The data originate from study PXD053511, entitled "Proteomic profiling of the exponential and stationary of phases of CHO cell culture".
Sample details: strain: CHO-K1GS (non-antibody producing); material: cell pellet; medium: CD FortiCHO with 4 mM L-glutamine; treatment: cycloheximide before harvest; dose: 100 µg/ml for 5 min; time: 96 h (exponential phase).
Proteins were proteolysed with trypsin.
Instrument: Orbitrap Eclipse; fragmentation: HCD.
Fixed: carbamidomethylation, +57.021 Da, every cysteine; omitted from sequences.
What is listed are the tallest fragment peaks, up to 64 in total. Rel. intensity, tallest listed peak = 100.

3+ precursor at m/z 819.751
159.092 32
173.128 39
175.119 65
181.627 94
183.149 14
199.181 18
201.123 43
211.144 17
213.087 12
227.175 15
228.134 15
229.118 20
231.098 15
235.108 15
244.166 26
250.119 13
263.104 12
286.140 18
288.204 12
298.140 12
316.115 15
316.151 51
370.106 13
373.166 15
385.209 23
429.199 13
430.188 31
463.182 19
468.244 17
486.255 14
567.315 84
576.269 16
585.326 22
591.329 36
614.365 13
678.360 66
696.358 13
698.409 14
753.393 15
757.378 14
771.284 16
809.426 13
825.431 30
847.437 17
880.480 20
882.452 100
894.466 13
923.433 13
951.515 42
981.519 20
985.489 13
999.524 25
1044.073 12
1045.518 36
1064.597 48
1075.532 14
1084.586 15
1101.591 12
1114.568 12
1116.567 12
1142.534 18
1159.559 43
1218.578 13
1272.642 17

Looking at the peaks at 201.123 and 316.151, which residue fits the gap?
Subtraction gives 115.028, which matches the residue mass of aspartate (D) (115.027).

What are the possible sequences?
TVDIGVITAEDALNYGFSGVM[Oxidation]LR (confidence 99%)

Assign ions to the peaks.
y1	175.119
y2	288.204
y5	591.329
y6	678.360
y7	825.431
y8	882.452
y9	1045.518
y10	1159.559
y11	1272.642
b2	201.123
b3	316.151
b5	486.255
b6	585.326
b7	698.409
b11	1114.568
y6-CH4SO	614.365
y10-NH3	1142.534
b3-H2O	298.140
b5-H2O	468.244
b6-H2O	567.315
b10-H2O	981.519
a2	173.128
internal-LN	228.134
internal-DI	229.118
internal-FS	235.108
internal-DIG	286.140
internal-AED	316.115
internal-VDIG	385.209
internal-EDAL	429.199

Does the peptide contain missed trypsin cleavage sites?
It has none.

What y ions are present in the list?
y1, y2, y5, y6, y7, y8, y9, y10 and y11.

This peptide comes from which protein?
NADH dehydrogenase [ubiquinone] iron-sulfur protein 2, mitochondrial (Ndufs2, G3HTY6), residues 272 to 294 (other genes whose proteins hold it: 1).

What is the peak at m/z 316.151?
m/z 316.151: b3, the first 3 residues (TVD), charge 1+.